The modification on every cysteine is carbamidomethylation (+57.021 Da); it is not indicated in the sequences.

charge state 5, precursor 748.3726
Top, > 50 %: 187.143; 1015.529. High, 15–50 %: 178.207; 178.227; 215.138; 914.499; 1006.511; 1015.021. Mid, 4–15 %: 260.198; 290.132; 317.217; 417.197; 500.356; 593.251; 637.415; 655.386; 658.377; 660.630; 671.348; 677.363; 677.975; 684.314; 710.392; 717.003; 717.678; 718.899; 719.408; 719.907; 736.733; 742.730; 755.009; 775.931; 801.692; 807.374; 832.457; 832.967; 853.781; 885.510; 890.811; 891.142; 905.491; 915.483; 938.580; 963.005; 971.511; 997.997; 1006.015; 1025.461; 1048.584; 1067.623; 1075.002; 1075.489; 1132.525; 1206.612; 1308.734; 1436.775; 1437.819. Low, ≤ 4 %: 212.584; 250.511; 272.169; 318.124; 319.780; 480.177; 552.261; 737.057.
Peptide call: YK[+114.0429]YGYNAGEATHHAVDSAVNVGVTAYNINNIGIK 60%; alternatively something else 40%
Measured neutral mass: 3736.827 Da
Annotated peaks:
260.198 y2+
317.217 y3+
658.377 y6+
885.510 y8+
1048.584 y9+
1025.461 b18++
1075.002 b19++
717.003 b19+++
755.009 b20+++
915.483 y18-NH3++

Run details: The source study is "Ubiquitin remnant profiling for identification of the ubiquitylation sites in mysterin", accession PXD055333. In terms of species, the sample is from Homo sapiens. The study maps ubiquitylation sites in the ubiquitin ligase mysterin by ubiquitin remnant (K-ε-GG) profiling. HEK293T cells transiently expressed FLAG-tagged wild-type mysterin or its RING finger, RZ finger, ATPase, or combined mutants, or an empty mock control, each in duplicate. Recorded for this sample: strain: HEK293T; material: cells; genotype: mysterin RING finger mutant (H4014N) overexpression; extract: K-ε-GG ubiquitin remnant peptide enrichment. Enzyme: trypsin. The measurements used Orbitrap Fusion Lumos as the mass spectrometer and HCD for fragmentation.